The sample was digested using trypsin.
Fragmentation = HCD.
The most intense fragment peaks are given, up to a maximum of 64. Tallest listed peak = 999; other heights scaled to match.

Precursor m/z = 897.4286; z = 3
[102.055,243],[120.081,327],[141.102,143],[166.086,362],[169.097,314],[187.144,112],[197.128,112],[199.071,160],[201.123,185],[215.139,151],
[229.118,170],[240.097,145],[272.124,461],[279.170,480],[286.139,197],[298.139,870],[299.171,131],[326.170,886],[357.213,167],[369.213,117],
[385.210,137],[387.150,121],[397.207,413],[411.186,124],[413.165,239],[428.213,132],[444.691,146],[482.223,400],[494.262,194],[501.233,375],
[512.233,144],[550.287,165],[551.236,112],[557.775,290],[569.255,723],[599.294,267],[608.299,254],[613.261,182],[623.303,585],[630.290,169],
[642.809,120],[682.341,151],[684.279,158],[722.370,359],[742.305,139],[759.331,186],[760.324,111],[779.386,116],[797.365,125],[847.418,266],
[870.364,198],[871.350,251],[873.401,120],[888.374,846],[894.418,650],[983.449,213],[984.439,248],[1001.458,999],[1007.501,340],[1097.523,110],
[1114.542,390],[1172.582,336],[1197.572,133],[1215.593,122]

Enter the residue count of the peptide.
25 amino acid residues.

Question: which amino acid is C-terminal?
That is phenylalanine (F).

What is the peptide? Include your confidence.
QGLEAMEEILTSSEPLDPAEVGDLF
Confidence in the match: 0.99

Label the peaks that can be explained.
{"immonium E": 102.055, "immonium F": 120.081, "y1": 166.086, "int(VGD)": 272.124, "y2": 279.170, "int(EVG)": 286.139, "int(PAE)": 298.139, "b3": 299.171, "int(PLD)": 326.170, "int(VGDL)": 385.210, "int(LDPA)": 397.207, "b4-NH3": 411.186, "int(DPAE)": 413.165, "b4": 428.213, "b5-NH3": 482.223, "int(PLDPA)": 494.262, "y5": 550.287, "int(PAEVGD)": 569.255, "b6-NH3": 613.261, "int(PLDPAE)": 623.303, "b6": 630.290, "b7-NH3": 742.305, "b7": 759.331, "y8": 847.418, "b8-H2O": 870.364, "b8-NH3": 871.350, "b8": 888.374, "b9-H2O": 983.449, "b9-NH3": 984.439, "b9": 1001.458, "b10-NH3": 1097.523, "b10": 1114.542, "y11": 1172.582, "b11-H2O": 1197.572, "b11": 1215.593}

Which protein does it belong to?
Secernin-1 (SCRN1, Q12765), residues 378 to 402.

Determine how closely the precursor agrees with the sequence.
Using the theoretical m/z of 897.4300, one obtains an error of -1.5 ppm.

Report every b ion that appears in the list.
b3, b4, b6, b7, b8, b9, b10 and b11.

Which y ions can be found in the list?
y1, y2, y5, y8 and y11.